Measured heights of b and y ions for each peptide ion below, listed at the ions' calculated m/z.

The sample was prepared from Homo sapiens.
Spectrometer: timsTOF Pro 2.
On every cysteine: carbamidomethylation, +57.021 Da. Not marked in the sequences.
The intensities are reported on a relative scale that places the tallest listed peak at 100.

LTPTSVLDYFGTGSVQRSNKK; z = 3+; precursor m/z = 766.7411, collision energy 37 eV
500.271 60 b_5
581.320 39 y_11^2
599.340 28 b_6
654.855 73 y_12^2
712.424 33 b_7
736.386 97 y_13^2
793.900 25 y_14^2
850.442 70 y_15^2
859.511 30 y_7
899.976 40 y_16^2
943.492 75 y_17^2
955.486 54 b_18^2
990.514 44 b_9
994.016 66 y_18^2
1003.564 56 y_9
1042.542 100 y_19^2
1076.555 14 b_20^2
1093.066 48 y_20^2
1161.633 33 y_11
1194.604 29 b_11
1308.702 30 y_12

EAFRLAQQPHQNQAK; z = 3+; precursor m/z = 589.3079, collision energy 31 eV
408.722 78 b_7^2
411.714 62 y_7^2
460.251 42 y_4
472.751 79 b_8^2
539.773 75 y_9^2
588.310 60 y_5
589.807 72 b_10^2
617.341 42 b_5
688.378 53 b_6
709.884 49 y_12^2
710.858 67 b_12^2
725.369 53 y_6
774.887 84 b_13^2
783.418 31 y_13^2
810.406 35 b_14^2
816.436 63 b_7
822.422 100 y_7
944.495 25 b_8
950.480 48 y_8
1178.607 44 b_10

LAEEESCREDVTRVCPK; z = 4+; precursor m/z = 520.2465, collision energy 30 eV
430.245 100 y_7^2
487.758 55 y_8^2
503.265 29 y_4
630.330 53 y_10^2
659.366 44 y_5
710.345 51 y_11^2
753.861 29 y_12^2
760.413 33 y_6
788.357 5 b_13^2
818.383 63 y_13^2
859.482 21 y_7
882.904 39 y_14^2
917.907 44 b_15^2
947.425 41 y_15^2
974.509 29 y_8
975.420 34 b_8
1419.606 4 b_12

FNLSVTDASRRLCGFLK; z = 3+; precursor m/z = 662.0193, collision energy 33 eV
262.119 66 b_2
407.265 9 y_3
604.340 47 y_10^2
624.317 27 y_5
661.854 73 y_11^2
662.351 60 b_6
712.377 50 y_12^2
761.912 36 y_13^2
805.428 24 y_14^2
861.970 100 y_15^2
862.930 33 b_15^2
918.991 77 y_16^2
919.473 50 b_16^2
935.447 37 b_9

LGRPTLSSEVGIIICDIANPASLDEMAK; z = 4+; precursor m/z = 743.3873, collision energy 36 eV
327.214 62 b_3
424.267 47 b_4
471.256 51 b_9^2
478.233 27 y_4
481.237 100 y_9^2
520.790 58 b_10^2
525.314 30 b_5
549.301 70 b_11^2
593.260 36 y_5
605.843 37 b_12^2
706.344 39 y_6
718.927 40 b_14^2
725.430 42 b_7
767.847 48 y_14^2
793.376 33 y_7
798.943 53 b_15^2
812.462 16 b_8
824.389 48 y_15^2
856.456 34 b_16^2
864.413 10 y_8
912.998 22 b_17^2
937.474 55 y_17^2
941.505 11 b_9
948.517 48 b_18^2
961.466 33 y_9
1040.573 82 b_10
1075.509 35 y_10
1097.595 28 b_11
1146.546 44 y_11
1210.679 30 b_12
1323.763 17 b_13
1374.657 39 y_13
1436.847 6 b_14
1534.688 19 y_14

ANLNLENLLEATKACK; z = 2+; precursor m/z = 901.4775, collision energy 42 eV
299.171 6 b_3
378.181 52 y_3
413.214 22 b_4
506.276 42 y_4
526.298 41 b_5
607.323 100 y_5
655.341 57 b_6
678.360 61 y_6
769.384 29 b_7
807.403 30 y_7
882.468 6 b_8
920.487 95 y_8
1033.571 81 y_9
1147.614 36 y_10
1276.657 37 y_11

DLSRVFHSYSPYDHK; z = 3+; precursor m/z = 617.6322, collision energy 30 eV
284.172 51 y_2
428.227 100 b_7^2
471.743 18 b_8^2
567.254 48 y_9^2
571.320 17 b_5
596.791 86 b_10^2
645.317 24 b_11^2
659.315 18 y_5
718.388 22 b_6
726.849 29 b_12^2
746.347 16 y_6
784.362 40 b_13^2
811.889 56 y_13^2
852.892 41 b_14^2
909.410 32 y_7
942.479 29 b_8
996.442 33 y_8
1105.542 13 b_9

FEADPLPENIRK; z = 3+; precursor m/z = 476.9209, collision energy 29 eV
303.214 98 y_2
378.722 100 y_6^2
435.264 32 y_7^2
463.182 71 b_4
530.341 73 y_4
560.235 32 b_5
641.344 72 y_11^2
756.436 97 y_6
869.520 87 y_7
966.573 54 y_8

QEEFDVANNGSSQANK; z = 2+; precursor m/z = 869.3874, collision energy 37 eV
387.151 81 b_3
460.251 50 y_4
547.283 100 y_5
634.315 32 y_6
649.246 82 b_5
691.337 64 y_7
748.315 56 b_6
805.380 74 y_8
819.352 57 b_7
919.423 29 y_9
990.460 80 y_10
1047.438 56 b_9
1089.528 100 y_11
1104.459 9 b_10
1204.555 50 y_12
1351.624 63 y_13
1477.619 23 b_14
1480.666 9 y_14

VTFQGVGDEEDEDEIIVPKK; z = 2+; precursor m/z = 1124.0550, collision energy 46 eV
471.329 100 y_4
533.272 40 b_5
584.413 30 y_5
632.340 44 b_6
804.389 43 b_8
826.540 20 y_7

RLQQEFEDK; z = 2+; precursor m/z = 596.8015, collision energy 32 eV
262.140 68 y_2
398.251 56 b_3
526.310 94 b_4
538.251 86 y_4
655.352 80 b_5
802.421 100 b_6
931.463 65 b_7
1046.490 44 b_8

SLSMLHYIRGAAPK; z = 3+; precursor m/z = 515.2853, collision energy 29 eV
201.123 26 b_2
244.166 28 y_2
288.155 13 b_3
315.203 24 y_3
386.240 26 y_4
438.259 9 y_8^2
506.788 28 y_9^2
551.297 11 b_9^2
563.330 25 y_10^2
599.362 10 y_6
615.327 29 b_11^2
628.850 17 y_11^2
650.845 34 b_12^2
669.339 11 b_6
672.366 100 y_12^2
699.372 11 b_13^2
712.446 13 y_7
728.908 23 y_13^2
875.510 13 y_8
1012.569 18 y_9
1101.587 10 b_9
1125.653 21 y_10

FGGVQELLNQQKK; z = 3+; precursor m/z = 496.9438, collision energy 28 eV
361.187 48 b_4
403.266 30 y_3
489.246 34 b_5
500.793 63 y_8^2
531.325 47 y_4
564.822 87 y_9^2
618.288 63 b_6
642.867 24 y_11^2
645.368 100 y_5
671.378 70 y_12^2
671.859 44 b_12^2
731.372 50 b_7
758.452 53 y_6
871.536 87 y_7
1000.579 25 y_8
1128.637 50 y_9

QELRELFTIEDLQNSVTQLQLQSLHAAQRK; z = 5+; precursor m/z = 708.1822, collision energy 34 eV
371.193 31 b_3
385.214 3 b_6^2
502.310 22 y_4
509.272 47 b_8^2
519.794 49 y_9^2
565.814 28 b_9^2
573.347 26 y_5
576.336 54 y_10^2
630.335 22 b_10^2
640.365 100 y_11^2
687.849 39 b_11^2
696.907 30 y_12^2
710.406 24 y_6
744.391 27 b_12^2
760.936 42 y_13^2
769.420 17 b_6
808.420 31 b_13^2
811.460 68 y_14^2
823.490 14 y_7
860.995 34 y_15^2
904.510 35 y_16^2
908.957 24 b_15^2
910.522 23 y_8
916.489 20 b_7
961.532 34 y_17^2
1017.536 26 b_8
1082.103 22 y_19^2
1130.620 22 b_9
1151.664 22 y_10
1259.663 21 b_10
1279.723 24 y_11
1374.690 13 b_11
1487.774 20 b_12